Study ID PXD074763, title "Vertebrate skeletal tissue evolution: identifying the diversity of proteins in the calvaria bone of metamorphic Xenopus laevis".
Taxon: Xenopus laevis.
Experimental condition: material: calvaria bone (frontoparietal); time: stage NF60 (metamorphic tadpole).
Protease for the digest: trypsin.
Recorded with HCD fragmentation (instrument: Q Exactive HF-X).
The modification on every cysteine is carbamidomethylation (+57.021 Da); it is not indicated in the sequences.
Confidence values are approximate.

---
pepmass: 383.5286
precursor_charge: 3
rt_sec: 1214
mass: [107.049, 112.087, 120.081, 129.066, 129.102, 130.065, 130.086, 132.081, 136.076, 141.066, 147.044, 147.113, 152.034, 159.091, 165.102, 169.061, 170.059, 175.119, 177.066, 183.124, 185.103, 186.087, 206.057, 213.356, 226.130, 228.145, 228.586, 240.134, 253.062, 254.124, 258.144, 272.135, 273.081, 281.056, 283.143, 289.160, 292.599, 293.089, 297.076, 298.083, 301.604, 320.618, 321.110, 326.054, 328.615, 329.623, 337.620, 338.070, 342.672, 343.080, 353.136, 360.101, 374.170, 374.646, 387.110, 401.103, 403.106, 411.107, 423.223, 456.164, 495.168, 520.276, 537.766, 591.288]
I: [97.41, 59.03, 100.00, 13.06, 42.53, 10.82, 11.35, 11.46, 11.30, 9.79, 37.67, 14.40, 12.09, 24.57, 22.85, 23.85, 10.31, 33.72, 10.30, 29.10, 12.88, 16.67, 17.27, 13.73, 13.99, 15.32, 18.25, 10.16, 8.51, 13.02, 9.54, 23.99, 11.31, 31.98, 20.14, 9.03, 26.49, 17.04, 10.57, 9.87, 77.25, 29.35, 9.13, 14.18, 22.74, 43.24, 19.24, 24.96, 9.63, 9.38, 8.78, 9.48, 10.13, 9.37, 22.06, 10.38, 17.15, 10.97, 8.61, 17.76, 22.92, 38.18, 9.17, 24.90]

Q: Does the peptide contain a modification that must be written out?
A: No.

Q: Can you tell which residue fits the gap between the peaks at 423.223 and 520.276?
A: Delta = 97.053; match: proline (P) (residue mass 97.053).

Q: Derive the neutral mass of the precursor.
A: 1147.564 Da. Working: subtract the proton mass 1.00728 from the m/z, then multiply by 3.

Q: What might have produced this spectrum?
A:
#1 GQWEKPFEK | 98%

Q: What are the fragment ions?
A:
120.081	immonium F
129.102	y1-H2O
130.086	y1-NH3
147.113	y1
159.091	immonium W
169.061	b2-NH3
186.087	b2
258.144	y2-H2O
423.223	y3
520.276	y4
537.766	y8-NH3++